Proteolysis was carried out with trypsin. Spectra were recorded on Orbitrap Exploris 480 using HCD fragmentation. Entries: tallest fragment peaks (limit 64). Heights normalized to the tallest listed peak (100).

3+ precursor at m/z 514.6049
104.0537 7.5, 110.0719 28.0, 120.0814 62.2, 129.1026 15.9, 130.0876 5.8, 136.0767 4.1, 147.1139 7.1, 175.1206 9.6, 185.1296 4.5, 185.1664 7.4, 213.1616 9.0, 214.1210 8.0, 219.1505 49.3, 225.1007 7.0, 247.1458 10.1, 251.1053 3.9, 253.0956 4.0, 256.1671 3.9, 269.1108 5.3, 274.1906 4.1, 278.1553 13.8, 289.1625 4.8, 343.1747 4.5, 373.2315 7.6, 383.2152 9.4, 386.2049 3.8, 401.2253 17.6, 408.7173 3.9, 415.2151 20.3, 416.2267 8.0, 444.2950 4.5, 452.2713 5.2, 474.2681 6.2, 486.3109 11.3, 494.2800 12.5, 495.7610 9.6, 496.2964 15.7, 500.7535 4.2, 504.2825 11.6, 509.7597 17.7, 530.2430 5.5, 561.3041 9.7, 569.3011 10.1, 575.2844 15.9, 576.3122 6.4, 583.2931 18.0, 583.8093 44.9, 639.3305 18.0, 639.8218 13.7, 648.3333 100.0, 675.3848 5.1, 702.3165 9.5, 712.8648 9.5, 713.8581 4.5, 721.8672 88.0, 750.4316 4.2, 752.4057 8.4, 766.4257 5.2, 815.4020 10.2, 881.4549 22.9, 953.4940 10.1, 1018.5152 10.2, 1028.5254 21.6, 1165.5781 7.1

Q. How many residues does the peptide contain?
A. 13 residues long.

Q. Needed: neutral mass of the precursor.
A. It is 1540.793 Da, since (m/z − 1.00728) × 3 gives that value.

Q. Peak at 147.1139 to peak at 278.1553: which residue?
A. A residue mass of 131.0405, that of methionine (M), matches the observed gap of 131.0414.

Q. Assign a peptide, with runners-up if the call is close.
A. VFEGRPNIVDHMK, 99%

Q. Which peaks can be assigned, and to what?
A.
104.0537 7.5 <imm(M)>, 110.0719 28.0 <imm(H)>, 120.0814 62.2 <imm(F)>, 129.1026 15.9 <y1-H2O>, 130.0876 5.8 <y1-NH3>, 136.0767 4.1 <?>, 147.1139 7.1 <y1>, 175.1206 9.6 <?>, 185.1296 4.5 <?>, 185.1664 7.4 <internal-IV-CO>, 213.1616 9.0 <internal-IV>, 214.1210 8.0 <?>, 219.1505 49.3 <a2>, 225.1007 7.0 <internal-DH-CO>, 247.1458 10.1 <b2>, 251.1053 3.9 <?>, 253.0956 4.0 <internal-DH>, 256.1671 3.9 <?>, 269.1108 5.3 <internal-HM>, 274.1906 4.1 <?>, 278.1553 13.8 <y2>, 289.1625 4.8 <?>, 343.1747 4.5 <internal-EGR>, 373.2315 7.6 <?>, 383.2152 9.4 <?>, 386.2049 3.8 <?>, 401.2253 17.6 <?>, 408.7173 3.9 <?>, 415.2151 20.3 <y3>, 416.2267 8.0 <?>, 444.2950 4.5 <?>, 452.2713 5.2 <?>, 474.2681 6.2 <?>, 486.3109 11.3 <?>, 494.2800 12.5 <?>, 495.7610 9.6 <?>, 496.2964 15.7 <?>, 500.7535 4.2 <?>, 504.2825 11.6 <?>, 509.7597 17.7 <?>, 530.2430 5.5 <y4>, 561.3041 9.7 <?>, 569.3011 10.1 <?>, 575.2844 15.9 <?>, 576.3122 6.4 <?>, 583.2931 18.0 <?>, 583.8093 44.9 <y10²⁺>, 639.3305 18.0 <y11-H2O²⁺>, 639.8218 13.7 <y11-NH3²⁺>, 648.3333 100.0 <y11²⁺>, 675.3848 5.1 <?>, 702.3165 9.5 <?>, 712.8648 9.5 <y12-H2O²⁺>, 713.8581 4.5 <?>, 721.8672 88.0 <y12²⁺>, 750.4316 4.2 <?>, 752.4057 8.4 <?>, 766.4257 5.2 <?>, 815.4020 10.2 <?>, 881.4549 22.9 <?>, 953.4940 10.1 <y8>, 1018.5152 10.2 <?>, 1028.5254 21.6 <?>, 1165.5781 7.1 <?>

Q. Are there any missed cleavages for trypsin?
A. None.